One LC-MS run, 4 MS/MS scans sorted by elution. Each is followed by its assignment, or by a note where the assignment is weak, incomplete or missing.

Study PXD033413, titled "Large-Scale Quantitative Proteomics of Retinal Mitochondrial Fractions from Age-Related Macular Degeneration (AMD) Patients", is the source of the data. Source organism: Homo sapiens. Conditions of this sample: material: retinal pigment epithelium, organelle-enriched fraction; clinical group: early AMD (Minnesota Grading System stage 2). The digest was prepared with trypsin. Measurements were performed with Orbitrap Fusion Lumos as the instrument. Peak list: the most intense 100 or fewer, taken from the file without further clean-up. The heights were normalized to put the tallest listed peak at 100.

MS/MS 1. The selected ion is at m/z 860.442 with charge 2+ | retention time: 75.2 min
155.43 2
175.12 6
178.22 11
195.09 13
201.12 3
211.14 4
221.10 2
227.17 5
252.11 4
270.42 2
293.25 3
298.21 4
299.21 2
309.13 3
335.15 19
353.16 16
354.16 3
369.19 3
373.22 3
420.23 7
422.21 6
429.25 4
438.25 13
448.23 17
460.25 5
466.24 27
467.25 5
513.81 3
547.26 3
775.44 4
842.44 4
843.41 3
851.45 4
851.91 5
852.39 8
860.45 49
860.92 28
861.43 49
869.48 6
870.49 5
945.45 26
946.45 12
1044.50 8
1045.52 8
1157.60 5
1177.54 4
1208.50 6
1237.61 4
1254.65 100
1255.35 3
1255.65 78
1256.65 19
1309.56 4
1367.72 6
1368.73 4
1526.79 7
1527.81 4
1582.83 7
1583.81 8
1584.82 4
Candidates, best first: {"HGGTIPIVPTAEFQD(-h2o)R": "80%"}
Precursor neutral mass: 1718.869 Da
Assignments:
175.12	y1
195.09	b2
211.14	internal IP
252.11	b3
335.15	b4-H2O
353.16	b4
438.25	a5
448.23	b5-H2O
466.24	b5
547.26	y4
775.44	b8
851.45	precursor-H2O++
851.91	precursor-NH3++
860.45	precursor++
945.45	y8
946.45	y8 iso1
1044.50	y9
1157.60	y10
1237.61	y11-NH3
1254.65	y11
1255.65	y11 iso1
1256.65	y11 iso2
1367.72	y12
1582.83	y15

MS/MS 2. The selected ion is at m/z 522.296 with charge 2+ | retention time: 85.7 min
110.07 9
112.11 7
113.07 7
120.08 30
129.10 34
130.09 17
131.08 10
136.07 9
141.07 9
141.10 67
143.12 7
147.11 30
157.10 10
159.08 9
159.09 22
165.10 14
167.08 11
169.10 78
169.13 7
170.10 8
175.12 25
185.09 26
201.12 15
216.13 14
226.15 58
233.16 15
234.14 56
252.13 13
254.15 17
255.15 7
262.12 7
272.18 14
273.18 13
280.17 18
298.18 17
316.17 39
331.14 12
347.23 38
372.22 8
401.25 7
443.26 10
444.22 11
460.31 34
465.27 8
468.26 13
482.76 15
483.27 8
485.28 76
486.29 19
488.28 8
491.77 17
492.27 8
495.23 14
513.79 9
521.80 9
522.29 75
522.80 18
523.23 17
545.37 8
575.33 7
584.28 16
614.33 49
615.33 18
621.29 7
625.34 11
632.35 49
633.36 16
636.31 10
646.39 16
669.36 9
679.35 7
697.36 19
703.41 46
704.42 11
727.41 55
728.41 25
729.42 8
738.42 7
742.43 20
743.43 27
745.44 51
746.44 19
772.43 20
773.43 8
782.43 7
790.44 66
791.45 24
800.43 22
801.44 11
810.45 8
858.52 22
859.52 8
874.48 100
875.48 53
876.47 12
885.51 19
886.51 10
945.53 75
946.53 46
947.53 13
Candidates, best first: no confident match
Precursor neutral mass: 1042.577 Da

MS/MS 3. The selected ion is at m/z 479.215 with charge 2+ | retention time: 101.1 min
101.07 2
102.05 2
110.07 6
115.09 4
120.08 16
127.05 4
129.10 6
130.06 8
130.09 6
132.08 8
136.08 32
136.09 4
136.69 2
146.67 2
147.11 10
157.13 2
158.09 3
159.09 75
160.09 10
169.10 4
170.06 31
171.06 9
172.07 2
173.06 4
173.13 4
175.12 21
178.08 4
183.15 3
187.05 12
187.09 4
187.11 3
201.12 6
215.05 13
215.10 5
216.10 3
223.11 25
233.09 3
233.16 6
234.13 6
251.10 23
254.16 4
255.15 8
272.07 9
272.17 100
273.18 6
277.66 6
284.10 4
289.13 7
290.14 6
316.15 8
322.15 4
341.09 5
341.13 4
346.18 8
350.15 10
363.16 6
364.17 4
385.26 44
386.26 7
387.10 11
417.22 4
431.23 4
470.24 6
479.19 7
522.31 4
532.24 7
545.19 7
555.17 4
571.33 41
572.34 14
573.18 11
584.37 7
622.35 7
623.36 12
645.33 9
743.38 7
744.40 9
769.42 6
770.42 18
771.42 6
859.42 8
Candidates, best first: {"C(pyrocam)AGDWLPR": "75%"}
Precursor neutral mass: 956.415 Da
Assignments:
158.09	y1-NH3
159.09	immonium W
160.09	immonium W iso1
173.06	internal GD
175.12	y1
187.05	a2
215.05	b2
254.16	y2-H2O
255.15	y2-NH3
272.07	b3
272.17	y2
273.18	y2 iso1
277.66	y4-NH3++
385.26	y3
386.26	y3 iso1
387.10	b4
555.17	b5-H2O
571.33	y4
572.34	y4 iso1
573.18	b5
743.38	y6

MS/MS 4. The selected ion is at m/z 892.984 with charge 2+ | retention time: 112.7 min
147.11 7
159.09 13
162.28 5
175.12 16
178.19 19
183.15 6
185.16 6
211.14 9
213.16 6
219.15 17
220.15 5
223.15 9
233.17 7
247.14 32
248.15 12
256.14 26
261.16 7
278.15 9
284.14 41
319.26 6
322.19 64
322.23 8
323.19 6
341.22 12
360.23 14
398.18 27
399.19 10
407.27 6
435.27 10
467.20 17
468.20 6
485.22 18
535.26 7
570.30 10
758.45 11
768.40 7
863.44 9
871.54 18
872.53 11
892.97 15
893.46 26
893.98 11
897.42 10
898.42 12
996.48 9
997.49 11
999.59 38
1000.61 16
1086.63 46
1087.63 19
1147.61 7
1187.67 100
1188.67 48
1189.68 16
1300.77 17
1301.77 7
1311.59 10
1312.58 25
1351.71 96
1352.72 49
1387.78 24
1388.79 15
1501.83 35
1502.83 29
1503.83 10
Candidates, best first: {"PWNSITSGALTGAVLAAR": "99%"}
Elemental formula: C79H129N23O24 | Theoretical neutral mass: 1783.9581 Da | From protein: Mitochondrial import inner membrane translocase subunit Tim17-B (TIMM17B, O60830) | Precursor neutral mass: 1783.953 Da | Specificity: one end was not made by the enzyme
Assignments:
159.09	immonium W
175.12	y1
185.16	internal VL-CO
213.16	internal VL
256.14	a2
284.14	b2
341.22	internal GAVL
398.18	b3
399.19	b3 iso1
467.20	b4-H2O
485.22	b4
758.45	y8
871.54	y9
897.42	b9-NH3
999.59	y11
1086.63	y12
1087.63	y12 iso1
1187.67	y13
1188.67	y13 iso1
1189.68	y13 iso2
1300.77	y14
1301.77	y14 iso1
1387.78	y15
1388.79	y15 iso1
1501.83	y16
1502.83	y16 iso1
1503.83	y16 iso2